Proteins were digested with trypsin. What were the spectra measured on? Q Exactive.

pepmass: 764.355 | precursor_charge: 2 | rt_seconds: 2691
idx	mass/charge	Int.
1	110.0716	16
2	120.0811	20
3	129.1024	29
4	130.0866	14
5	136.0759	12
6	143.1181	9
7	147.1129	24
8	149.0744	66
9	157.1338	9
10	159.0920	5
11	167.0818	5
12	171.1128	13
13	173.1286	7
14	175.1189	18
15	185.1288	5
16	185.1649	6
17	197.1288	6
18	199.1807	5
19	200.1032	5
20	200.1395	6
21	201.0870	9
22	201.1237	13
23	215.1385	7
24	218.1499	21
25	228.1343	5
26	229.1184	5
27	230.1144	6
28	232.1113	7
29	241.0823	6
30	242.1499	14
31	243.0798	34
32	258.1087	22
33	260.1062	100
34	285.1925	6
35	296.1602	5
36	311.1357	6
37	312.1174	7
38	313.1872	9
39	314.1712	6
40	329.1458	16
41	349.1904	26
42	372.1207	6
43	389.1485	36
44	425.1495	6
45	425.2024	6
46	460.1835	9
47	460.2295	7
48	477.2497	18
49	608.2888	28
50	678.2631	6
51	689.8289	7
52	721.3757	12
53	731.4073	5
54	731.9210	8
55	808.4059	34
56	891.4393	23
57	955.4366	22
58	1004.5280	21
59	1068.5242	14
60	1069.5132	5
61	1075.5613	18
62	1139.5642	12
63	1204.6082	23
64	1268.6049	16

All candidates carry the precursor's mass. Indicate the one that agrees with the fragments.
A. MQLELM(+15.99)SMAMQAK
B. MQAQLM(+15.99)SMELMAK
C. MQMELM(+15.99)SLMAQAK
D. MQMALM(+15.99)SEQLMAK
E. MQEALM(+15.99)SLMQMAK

It's E: MQEALM(+15.99)SLMQMAK. Matches among the b and y ions: 5 for A, 6 for B, 4 for C, 5 for D and 14 for E.

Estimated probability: 0.99
Marked peaks: b2 at 260.1062 | b3 at 389.1485 | y7 at 808.4059 | b2-NH3 at 243.0798 | y1-H2O at 129.1024 | y5 at 608.2888 | y3 at 349.1904 | y1 at 147.1129 | y8-CH4SO at 891.4393 | y11-CH4SO at 1204.6082 | y8 at 955.4366 | int QE at 258.1087 | y9-CH4SO at 1004.5280 | y2 at 218.1499 | y10-CH4SO at 1075.5613 | y4 at 477.2497 | y11 at 1268.6049 | int QEA at 329.1458 | y9 at 1068.5242 | y1-NH3 at 130.0866 | y2-NH3 at 201.1237 | y10 at 1139.5642 | y6 at 721.3757 | int AL-CO at 157.1338 | b4 at 460.1835 | int EA at 201.0870 | y12-H2O++ at 689.8289 | a2 at 232.1113 | y2-H2O at 200.1395 | b3-NH3 at 372.1207 | int EAL at 314.1712 | int QEA-H2O at 311.1357 | int QE-CO at 230.1144 | int EAL-H2O at 296.1602 | int AL at 185.1288